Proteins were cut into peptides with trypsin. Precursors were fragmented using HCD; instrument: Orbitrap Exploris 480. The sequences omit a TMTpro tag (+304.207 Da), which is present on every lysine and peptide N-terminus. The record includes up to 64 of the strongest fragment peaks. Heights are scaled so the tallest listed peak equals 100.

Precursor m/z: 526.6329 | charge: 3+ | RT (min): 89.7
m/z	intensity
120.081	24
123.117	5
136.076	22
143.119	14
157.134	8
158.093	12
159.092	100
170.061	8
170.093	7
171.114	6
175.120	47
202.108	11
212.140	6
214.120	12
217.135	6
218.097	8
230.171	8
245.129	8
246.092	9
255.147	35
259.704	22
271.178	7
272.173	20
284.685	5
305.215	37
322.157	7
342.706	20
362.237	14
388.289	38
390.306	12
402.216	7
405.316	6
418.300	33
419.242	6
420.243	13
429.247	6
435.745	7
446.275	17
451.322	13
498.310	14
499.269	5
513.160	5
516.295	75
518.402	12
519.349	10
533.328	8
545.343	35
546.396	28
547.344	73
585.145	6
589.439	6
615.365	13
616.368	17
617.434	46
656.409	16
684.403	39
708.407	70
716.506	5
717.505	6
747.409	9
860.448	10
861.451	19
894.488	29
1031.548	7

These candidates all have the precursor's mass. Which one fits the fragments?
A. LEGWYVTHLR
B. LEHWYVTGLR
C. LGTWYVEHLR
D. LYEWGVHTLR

B fits best.

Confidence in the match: 0.99
Identified fragments:
* 159.092 = W immonium
* 547.344 = b2
* 708.407 = y6
* 175.120 = y1
* 684.403 = b3
* 305.215 = whole tag
* 545.343 = y5
* 418.300 = b1
* 894.488 = y7
* 136.076 = Y immonium
* 342.706 = b3++
* 446.275 = y4
* 656.409 = a3
* 143.119 = GL-CO internal
* 390.306 = a1
* 158.093 = y1-NH3
* 519.349 = a2
* 435.745 = b4++
* 1031.548 = y8
* 271.178 = y2-NH3
* 171.114 = GL internal
* 429.247 = y4-NH3